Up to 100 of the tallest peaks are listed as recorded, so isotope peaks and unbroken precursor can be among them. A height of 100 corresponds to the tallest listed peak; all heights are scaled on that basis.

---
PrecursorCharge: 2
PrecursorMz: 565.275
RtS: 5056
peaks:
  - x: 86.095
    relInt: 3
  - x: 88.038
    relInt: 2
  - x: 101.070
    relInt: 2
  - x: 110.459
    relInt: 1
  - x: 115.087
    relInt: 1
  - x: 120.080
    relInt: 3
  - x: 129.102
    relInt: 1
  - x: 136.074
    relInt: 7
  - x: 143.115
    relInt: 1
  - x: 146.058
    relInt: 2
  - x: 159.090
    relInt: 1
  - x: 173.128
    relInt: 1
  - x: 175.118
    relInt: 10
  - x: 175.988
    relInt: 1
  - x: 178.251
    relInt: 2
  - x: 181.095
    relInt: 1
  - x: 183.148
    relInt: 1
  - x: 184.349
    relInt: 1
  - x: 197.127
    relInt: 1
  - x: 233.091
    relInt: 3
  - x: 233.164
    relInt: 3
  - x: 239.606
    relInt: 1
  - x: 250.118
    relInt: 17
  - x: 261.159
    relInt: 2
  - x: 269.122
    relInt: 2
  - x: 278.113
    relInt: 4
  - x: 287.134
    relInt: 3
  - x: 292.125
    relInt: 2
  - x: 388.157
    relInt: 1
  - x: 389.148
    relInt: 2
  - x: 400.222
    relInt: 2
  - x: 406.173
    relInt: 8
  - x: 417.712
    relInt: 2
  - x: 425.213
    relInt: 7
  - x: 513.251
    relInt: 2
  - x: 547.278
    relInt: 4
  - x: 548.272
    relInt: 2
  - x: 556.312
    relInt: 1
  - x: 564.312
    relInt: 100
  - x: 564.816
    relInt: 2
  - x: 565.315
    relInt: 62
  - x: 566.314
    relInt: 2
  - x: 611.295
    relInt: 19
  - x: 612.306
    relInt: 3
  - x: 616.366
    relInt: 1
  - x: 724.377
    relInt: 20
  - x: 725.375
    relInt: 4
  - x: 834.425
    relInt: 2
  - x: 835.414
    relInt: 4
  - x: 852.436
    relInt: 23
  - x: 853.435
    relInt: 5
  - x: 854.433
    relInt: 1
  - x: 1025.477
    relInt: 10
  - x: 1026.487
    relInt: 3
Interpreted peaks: 175.118 y1, 425.213 y3, 611.295 y4, 724.377 y5, 852.436 y6, 278.113 b2, 406.173 b3, 834.425 y6-H2O, 835.414 y6-NH3, 417.712 y6-H2O++, 388.157 b3-H2O, 389.148 b3-NH3, 250.118 a2, 86.095 immonium L/I, 101.070 immonium Q, 136.074 immonium Y, 159.090 immonium W, 725.375 y5 isotope, 853.435 y6 isotope, 854.433 y6 2nd isotope
Best hit: NYQIWSYR, probability 99%
Calculated mass: 1128.5352 Da

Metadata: Experimental condition: organism: Saccharomyces cerevisiae. Digestion protease: trypsin. These are HCD spectra.